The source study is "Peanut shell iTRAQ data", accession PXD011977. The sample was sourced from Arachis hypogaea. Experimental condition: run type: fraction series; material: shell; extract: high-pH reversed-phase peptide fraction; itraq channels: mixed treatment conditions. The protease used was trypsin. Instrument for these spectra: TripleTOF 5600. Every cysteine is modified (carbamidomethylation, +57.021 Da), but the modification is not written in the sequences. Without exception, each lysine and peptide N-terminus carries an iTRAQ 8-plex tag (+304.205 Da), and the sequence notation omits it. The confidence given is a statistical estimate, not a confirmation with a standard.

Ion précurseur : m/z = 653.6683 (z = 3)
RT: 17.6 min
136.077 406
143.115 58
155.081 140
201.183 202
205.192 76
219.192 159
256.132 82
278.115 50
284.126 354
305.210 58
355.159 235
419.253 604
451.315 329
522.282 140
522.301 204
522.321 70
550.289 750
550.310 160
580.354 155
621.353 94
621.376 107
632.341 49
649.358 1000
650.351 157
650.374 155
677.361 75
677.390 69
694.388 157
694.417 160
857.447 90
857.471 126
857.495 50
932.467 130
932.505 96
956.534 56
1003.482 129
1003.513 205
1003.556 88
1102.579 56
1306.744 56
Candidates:
1. NMVPGEAVYNEK - 99%
Modified residues: only the fixed ones
Chemical formula: C72[13C]14H139N21[15N]2O26S
Theoretical neutral mass: 1958.0393 Da
Measured neutral mass: 1957.983 Da
Residues whose order the peaks leave open: P4-E6
Marked peaks:
136.077 406 = imm(Y)
143.115 58 = none
155.081 140 = int. PG
201.183 202 = none
205.192 76 = none
219.192 159 = none
256.132 82 = none
278.115 50 = none
284.126 354 = none
305.210 58 = intact tag
355.159 235 = int. PGEA
419.253 604 = b(1)
451.315 329 = y(1)
522.282 140 = none
522.301 204 = a(2)
522.321 70 = none
550.289 750 = b(2)
550.310 160 = none
580.354 155 = y(2)
621.353 94 = none
621.376 107 = a(3)
632.341 49 = b(3)-17
649.358 1000 = b(3)
650.351 157 = none
650.374 155 = none
677.361 75 = none
677.390 69 = y(3)-17
694.388 157 = none
694.417 160 = y(3)
857.447 90 = none
857.471 126 = y(4)
857.495 50 = none
932.467 130 = b(6)
932.505 96 = none
956.534 56 = y(5)
1003.482 129 = none
1003.513 205 = b(7)
1003.556 88 = none
1102.579 56 = b(8)
1306.744 56 = none